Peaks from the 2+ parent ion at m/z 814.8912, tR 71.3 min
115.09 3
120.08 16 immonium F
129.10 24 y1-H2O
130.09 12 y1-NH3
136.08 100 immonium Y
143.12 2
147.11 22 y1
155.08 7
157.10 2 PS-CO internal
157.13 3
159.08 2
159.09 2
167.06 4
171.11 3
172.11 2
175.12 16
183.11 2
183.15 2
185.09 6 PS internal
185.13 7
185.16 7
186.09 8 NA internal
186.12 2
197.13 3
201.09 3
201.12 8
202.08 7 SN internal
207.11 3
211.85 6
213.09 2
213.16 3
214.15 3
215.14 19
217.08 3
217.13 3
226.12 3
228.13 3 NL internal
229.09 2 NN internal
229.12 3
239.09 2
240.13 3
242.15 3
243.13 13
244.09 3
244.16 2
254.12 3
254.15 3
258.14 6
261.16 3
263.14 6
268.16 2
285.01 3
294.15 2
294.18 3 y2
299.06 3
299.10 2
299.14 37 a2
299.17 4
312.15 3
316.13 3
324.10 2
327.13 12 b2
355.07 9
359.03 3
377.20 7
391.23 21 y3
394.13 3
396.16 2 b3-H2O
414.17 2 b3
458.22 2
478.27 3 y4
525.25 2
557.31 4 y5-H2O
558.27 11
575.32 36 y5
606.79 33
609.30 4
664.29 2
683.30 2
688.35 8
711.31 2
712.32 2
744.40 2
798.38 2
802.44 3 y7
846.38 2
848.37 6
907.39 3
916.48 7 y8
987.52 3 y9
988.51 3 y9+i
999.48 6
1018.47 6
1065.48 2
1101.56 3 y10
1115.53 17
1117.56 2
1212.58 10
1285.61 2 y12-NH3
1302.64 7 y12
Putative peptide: YYSNNANNLPSPFK (99%)
Modified residues: none
Elemental formula: C74H105N19O23
Theoretical neutral mass: 1627.7631 Da
Mass error: +2.9 ppm
Backbone bonds with an ion: 11 of 13
Measured neutral mass: 1627.768 Da

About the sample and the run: Conditions of this sample: organism: human gut metagenome; material: feces. Cleaved with trypsin. Instrument: Q Exactive HF.